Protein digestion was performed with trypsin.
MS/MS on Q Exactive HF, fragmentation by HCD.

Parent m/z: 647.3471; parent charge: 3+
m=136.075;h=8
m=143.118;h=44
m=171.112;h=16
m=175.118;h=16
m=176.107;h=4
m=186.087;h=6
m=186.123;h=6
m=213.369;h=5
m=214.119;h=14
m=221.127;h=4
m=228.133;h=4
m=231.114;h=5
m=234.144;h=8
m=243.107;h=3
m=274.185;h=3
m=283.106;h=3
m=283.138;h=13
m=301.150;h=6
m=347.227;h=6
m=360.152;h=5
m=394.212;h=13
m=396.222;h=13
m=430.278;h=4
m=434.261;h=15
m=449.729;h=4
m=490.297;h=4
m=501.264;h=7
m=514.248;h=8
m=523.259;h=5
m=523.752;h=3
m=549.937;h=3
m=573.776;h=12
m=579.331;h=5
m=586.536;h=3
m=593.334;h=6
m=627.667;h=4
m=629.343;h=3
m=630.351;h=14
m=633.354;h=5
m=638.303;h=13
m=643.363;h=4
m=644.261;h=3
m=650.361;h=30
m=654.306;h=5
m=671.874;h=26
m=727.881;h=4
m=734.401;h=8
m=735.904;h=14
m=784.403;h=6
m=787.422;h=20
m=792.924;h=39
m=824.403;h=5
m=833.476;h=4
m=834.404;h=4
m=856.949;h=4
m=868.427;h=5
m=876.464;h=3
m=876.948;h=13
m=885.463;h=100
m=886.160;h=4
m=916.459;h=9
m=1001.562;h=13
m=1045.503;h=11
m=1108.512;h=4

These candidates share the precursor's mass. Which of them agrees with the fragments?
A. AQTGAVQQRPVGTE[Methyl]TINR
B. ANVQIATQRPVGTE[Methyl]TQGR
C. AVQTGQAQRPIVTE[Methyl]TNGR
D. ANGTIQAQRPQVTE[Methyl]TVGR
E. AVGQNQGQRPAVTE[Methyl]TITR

E, i.e. AVGQNQGQRPAVTE[Methyl]TITR. b and y ions with a match: 3 for A, 2 for B, 4 for C, 4 for D and 15 for E.

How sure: 0.90
Peak annotations: 143.12 -> a2; 171.11 -> b2; 175.12 -> y1; 186.09 -> internal-GQ; 186.12 -> y3-H2O^2+; 228.13 -> b3; 243.11 -> internal-QN; 490.30 -> y4; 579.33 -> y10^2+; 633.35 -> y5; 643.36 -> y11^2+; 671.87 -> y12^2+; 734.40 -> y6; 735.90 -> y13^2+; 784.40 -> y14-NH3^2+; 792.92 -> y14^2+; 833.48 -> y7; 856.95 -> y15^2+; 876.46 -> y16-H2O^2+; 876.95 -> y16-NH3^2+; 885.46 -> y16^2+; 1001.56 -> y9